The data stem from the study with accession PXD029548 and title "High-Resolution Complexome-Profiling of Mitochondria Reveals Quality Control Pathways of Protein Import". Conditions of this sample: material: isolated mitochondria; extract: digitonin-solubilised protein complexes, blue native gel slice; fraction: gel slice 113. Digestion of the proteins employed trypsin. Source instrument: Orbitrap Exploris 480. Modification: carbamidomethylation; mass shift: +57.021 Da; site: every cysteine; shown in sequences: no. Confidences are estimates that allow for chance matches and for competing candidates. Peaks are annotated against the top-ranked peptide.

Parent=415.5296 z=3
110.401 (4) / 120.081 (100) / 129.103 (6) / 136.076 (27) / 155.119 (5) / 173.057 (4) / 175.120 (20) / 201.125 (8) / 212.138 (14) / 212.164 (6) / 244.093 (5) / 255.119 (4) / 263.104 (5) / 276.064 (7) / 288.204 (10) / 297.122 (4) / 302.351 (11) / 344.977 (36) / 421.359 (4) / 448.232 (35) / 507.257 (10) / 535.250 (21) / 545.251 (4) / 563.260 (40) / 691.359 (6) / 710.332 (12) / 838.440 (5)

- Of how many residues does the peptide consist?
  10 residues.

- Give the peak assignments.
  175.120,y1 +R
288.204,y2 +L
448.232,y3 +C
563.260,y4 +D
710.332,y5 +F
535.250,b5
545.251,y4-H2O
507.257,a5
173.057,int. DG
244.093,int. DGA
263.104,int. FD
276.064,int. DC
120.081,F immonium
136.076,Y immonium

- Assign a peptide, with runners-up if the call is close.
  KYDGAFDCLR, firm